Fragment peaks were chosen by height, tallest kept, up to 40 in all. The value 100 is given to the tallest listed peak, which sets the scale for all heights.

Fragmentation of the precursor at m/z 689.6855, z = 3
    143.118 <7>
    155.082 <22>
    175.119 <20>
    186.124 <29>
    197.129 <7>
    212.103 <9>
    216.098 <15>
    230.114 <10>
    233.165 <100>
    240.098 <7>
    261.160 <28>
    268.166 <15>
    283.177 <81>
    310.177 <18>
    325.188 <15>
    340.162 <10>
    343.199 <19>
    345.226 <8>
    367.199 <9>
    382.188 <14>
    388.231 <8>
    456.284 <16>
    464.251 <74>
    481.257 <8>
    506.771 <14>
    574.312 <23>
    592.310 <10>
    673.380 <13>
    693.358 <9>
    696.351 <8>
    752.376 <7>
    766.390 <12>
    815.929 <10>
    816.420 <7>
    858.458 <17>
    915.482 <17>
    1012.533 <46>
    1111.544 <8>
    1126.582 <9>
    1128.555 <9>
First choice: FLSQPFHVAEAFTGAPGKY
How sure: fairly high, 90%
Mods: none | Elemental formula: C99H139N23O26 | Monoisotopic mass: 2066.0262 Da | Bond coverage: 7 of 18 | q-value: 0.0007 | Source protein: ATP synthase subunit beta (atpD, A0A0K2G7Z8) | Precursor neutral mass: 2066.035 Da | Termini: one end was not made by the enzyme
Peak assignments:
  233.165 a2
  283.177 internal PGK
  464.251 y4
  261.160 b2
  310.177 y2
  382.188 internal PFH
  230.114 internal TGA
  592.310 y6
  367.199 y3
  693.358 y7
  212.103 internal TGA-H2O
  1111.544 y11
  481.257 internal PFHV

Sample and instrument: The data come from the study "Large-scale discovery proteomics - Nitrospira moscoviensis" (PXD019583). Taxonomy: Nitrospira moscoviensis. Sample conditions: strain: M-1; genome: NZ_CP011801.1; material: cells; medium: NOB mineral salts medium with nitrite; setting: membrane bioreactor, steady state; extract: membrane protein fraction (DDM solubilised). Peptides were generated by digestion with trypsin. MS instrument: Q Exactive.